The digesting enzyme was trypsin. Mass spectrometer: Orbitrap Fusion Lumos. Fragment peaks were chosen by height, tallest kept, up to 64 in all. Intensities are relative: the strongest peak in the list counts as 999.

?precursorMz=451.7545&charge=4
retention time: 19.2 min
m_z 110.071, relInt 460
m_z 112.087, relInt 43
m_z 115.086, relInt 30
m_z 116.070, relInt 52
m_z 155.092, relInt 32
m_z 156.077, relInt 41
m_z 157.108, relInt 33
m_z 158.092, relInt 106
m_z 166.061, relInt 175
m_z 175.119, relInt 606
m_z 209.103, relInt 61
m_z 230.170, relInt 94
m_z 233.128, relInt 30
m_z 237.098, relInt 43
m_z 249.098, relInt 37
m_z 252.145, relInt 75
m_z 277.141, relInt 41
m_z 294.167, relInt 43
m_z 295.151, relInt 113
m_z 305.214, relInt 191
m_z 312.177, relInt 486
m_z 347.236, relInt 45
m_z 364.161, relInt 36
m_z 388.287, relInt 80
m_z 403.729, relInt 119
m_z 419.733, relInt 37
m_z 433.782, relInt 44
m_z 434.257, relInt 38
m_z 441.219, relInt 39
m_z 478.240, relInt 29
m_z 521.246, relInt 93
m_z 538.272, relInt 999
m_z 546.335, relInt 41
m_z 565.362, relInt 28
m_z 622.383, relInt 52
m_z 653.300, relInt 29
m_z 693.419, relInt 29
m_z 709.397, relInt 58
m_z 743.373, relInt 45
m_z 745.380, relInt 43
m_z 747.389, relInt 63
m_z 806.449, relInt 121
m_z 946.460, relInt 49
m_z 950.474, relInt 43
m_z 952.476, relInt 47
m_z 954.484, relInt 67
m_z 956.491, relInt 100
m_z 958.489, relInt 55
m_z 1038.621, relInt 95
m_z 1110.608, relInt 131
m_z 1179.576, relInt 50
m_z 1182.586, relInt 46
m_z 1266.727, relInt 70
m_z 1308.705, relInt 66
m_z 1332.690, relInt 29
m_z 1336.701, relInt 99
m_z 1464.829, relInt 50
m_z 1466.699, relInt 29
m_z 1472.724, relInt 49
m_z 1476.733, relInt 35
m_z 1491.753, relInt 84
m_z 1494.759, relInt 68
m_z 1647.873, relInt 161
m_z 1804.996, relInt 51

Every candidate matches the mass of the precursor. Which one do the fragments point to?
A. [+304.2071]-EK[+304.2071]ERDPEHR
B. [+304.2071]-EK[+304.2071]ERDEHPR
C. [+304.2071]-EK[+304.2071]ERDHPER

Candidate A: [+304.2071]-EK[+304.2071]ERDPEHR. How many b and y ions match? 8 for A, 6 for B and 6 for C.

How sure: 99%
Peaks accounted for:
immonium H 110.071
immonium R-NH3 112.087
y1-H2O 157.108
y1-NH3 158.092
y1 175.119
y2-H2O 294.167
y2-NH3 295.151
tag ion 305.214
y2 312.177
int(PEH) 364.161
b2 2+ 433.782
b1 434.257
y3 441.219
y4-NH3 521.246
y4 538.272
y5 653.300
b5 1266.727